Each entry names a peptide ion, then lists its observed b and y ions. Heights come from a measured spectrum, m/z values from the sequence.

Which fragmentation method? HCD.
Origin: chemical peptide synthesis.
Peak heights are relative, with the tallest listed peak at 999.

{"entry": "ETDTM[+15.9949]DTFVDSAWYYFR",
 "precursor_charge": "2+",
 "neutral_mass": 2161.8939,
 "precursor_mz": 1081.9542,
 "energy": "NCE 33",
 "mz": [175.119, 231.098, 322.187, 485.251, 648.314, 834.393, 905.430, 992.462, 1107.489, 1206.558, 1353.626, 1454.674, 1569.701],
 "intensity": [376, 61, 226, 462, 431, 355, 198, 826, 999, 775, 798, 319, 383],
 "label": ["y1", "b2", "y2", "y3", "y4", "y5", "y6", "y7", "y8", "y9", "y10", "y11", "y12"]}

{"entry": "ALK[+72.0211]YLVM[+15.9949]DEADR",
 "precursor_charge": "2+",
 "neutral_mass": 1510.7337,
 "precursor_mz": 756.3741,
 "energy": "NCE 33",
 "mz": [175.119, 185.128, 361.183, 385.245, 490.226, 548.308, 605.253, 661.392, 669.318, 752.288, 851.356, 964.440, 1127.504, 1222.602, 1327.620],
 "intensity": [706, 177, 151, 999, 312, 150, 218, 86, 37, 484, 618, 750, 897, 65, 163],
 "label": ["y1", "b2", "y3", "b3", "y4", "b4", "y5", "b5", "b11++", "y6", "y7", "y8", "y9", "b10", "y10"]}

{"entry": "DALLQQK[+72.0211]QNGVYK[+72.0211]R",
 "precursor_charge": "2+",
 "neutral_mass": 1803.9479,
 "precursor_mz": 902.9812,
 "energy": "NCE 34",
 "mz": [175.119, 187.071, 300.155, 375.235, 413.239, 538.298, 694.388, 808.431, 936.490, 1136.606, 1264.664, 1392.723],
 "intensity": [561, 551, 999, 291, 116, 419, 215, 357, 420, 617, 483, 453],
 "label": ["y1", "b2", "b3", "y2", "b4", "y3", "y5", "y6", "y7", "y8", "y9", "y10"]}

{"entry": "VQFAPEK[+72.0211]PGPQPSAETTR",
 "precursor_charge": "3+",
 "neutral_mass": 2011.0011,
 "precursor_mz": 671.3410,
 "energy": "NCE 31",
 "mz": [175.119, 228.134, 332.667, 375.203, 381.193, 446.240, 493.749, 506.257, 522.259, 570.786, 577.294, 664.326, 672.335, 761.379, 783.892, 872.451, 889.437, 956.974, 986.490, 1026.526, 1043.512, 1140.564, 1469.723],
 "intensity": [119, 153, 9, 47, 53, 32, 19, 13, 7, 141, 8, 35, 999, 214, 12, 33, 9, 21, 24, 10, 47, 113, 2],
 "label": ["y1", "b2", "y6++", "b3", "y7++", "b4", "y9++", "y4", "y10++", "y11++", "y5", "y6", "b6", "y7", "y14++", "b7", "y8", "y17++", "y9", "b9", "y10", "y11", "y13"]}

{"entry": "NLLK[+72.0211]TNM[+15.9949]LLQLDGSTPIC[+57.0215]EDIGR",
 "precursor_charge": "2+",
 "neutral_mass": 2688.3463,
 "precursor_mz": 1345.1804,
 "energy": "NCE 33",
 "mz": [175.119, 228.134, 232.140, 341.218, 345.224, 460.251, 541.334, 589.294, 903.460],
 "intensity": [585, 903, 476, 747, 999, 501, 245, 158, 189],
 "label": ["y1", "b2", "y2", "b3", "y3", "y4", "b4", "y5", "b7"]}

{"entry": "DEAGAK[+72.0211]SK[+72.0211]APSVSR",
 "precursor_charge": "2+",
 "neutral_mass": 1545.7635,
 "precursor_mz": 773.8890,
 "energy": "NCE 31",
 "mz": [175.119, 245.077, 262.151, 316.114, 361.219, 373.135, 444.173, 448.251, 545.304, 552.306, 616.336, 616.341, 644.289, 651.854, 731.321, 816.457, 903.489, 1002.474, 1099.527, 1103.605, 1174.643, 1186.559, 1231.664, 1302.701],
 "intensity": [769, 428, 212, 202, 59, 258, 83, 71, 999, 224, 755, 755, 114, 34, 35, 312, 864, 46, 5, 425, 40, 33, 290, 105],
 "label": ["y1", "b2", "y2", "b3", "y3", "b4", "b5", "y4", "y5", "y9++", "y11++", "y6", "b6", "y12++", "b7", "y7", "y8", "b9", "b10", "y9", "y10", "b11", "y11", "y12"]}

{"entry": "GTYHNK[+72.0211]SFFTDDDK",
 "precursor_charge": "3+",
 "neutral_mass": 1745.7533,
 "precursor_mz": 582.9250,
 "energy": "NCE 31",
 "mz": [147.113, 159.076, 262.140, 370.659, 377.167, 387.182, 430.698, 459.199, 487.709, 492.194, 504.233, 573.242, 593.241, 628.291, 644.788, 740.310, 773.358, 794.849, 860.390, 887.378, 974.410, 1007.458, 1174.526],
 "intensity": [336, 348, 728, 108, 288, 81, 174, 131, 27, 263, 72, 97, 879, 27, 13, 999, 127, 68, 267, 561, 173, 105, 5],
 "label": ["y1", "b2", "y2", "y6++", "y3", "b6++", "b7++", "b4", "y8++", "y4", "b8++", "b5", "y5", "b10++", "y10++", "y6", "b6", "y12++", "b7", "y7", "y8", "b8", "y9"]}

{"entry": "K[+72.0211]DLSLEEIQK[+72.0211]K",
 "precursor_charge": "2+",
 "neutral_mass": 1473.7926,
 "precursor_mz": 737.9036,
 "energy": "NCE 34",
 "mz": [147.113, 316.150, 347.229, 429.234, 475.287, 516.266, 588.372, 629.350, 717.414, 758.393, 846.457, 887.436, 959.541, 1046.573, 1128.578, 1159.657, 1274.684],
 "intensity": [113, 999, 453, 537, 278, 109, 223, 24, 251, 23, 411, 51, 376, 687, 22, 375, 217],
 "label": ["y1", "b2", "y2", "b3", "y3", "b4", "y4", "b5", "y5", "b6", "y6", "b7", "y7", "y8", "b9", "y9", "y10"]}